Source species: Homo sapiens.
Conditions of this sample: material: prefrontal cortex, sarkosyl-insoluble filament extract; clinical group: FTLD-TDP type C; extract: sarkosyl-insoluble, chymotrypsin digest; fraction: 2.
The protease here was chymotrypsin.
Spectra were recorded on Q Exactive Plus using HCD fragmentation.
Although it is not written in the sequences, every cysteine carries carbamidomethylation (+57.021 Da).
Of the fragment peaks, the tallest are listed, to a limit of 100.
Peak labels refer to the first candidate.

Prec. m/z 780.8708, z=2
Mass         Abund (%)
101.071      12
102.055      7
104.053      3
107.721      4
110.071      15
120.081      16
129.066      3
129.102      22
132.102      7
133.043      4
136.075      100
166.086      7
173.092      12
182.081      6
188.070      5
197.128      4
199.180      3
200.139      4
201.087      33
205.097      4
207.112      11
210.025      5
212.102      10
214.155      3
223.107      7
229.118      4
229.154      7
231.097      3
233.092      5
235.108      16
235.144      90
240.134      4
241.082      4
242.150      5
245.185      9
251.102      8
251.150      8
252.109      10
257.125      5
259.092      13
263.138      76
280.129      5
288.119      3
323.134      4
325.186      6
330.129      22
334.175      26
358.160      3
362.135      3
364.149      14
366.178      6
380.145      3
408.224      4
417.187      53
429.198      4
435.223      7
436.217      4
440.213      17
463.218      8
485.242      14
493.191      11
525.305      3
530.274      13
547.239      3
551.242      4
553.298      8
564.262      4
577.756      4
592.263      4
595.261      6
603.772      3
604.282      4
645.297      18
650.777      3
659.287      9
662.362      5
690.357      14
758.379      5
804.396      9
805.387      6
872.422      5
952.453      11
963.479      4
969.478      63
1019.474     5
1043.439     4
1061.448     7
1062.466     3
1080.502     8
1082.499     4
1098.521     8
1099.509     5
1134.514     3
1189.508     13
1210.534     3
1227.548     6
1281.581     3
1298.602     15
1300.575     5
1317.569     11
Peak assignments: 166.09 (y1 +F), 280.13 (y2 +N), 417.19 (y3 +H), 530.27 (y4 +I), 645.30 (y5 +D), 758.38 (y6 +I), 872.42 (y7 +N), 969.48 (y8 +P), 485.24 (y8²⁺), 1098.52 (y9 +E), 1298.60 (y11 +AE), 263.14 (b2 +VY), 334.18 (b3 +A), 463.22 (b4 +E), 592.26 (b5 +E), 952.45 (y8-NH3), 1080.50 (y9-H2O), 1210.53 (y10-NH3), 1281.58 (y11-NH3), 235.14 (a2), 435.22 (a4), 564.26 (a5), 173.09 (int AE-CO), 201.09 (int AE), 207.11 (int YA-CO), 212.10 (int PN), 229.12 (int ID), 231.10 (int EE-CO), 235.11 (int YA), 241.08 (int EE-H2O), 251.15 (int IH), 252.11 (int HN), 259.09 (int EE), 325.19 (int PNI), 330.13 (int AEE), 364.15 (int YAE), 366.18 (int DIH), 440.21 (int PNID), 493.19 (int YAEE), 553.30 (int PNIDI), 690.36 (int PNIDIH), 102.06 (imm E), 110.07 (imm H), 120.08 (imm F), 136.08 (imm Y)
Suggested sequence: VYAEEPNIDIHNF, confident, 99%
Modifications: none
Chemical formula: C71H101N17O23
Share of listed intensity explained: 73%
Cleavages seen: 11 of 12
Protein match: Probable phospholipid-transporting ATPase IIA (ATP9A, O75110)
Precursor neutral mass: 1559.727 Da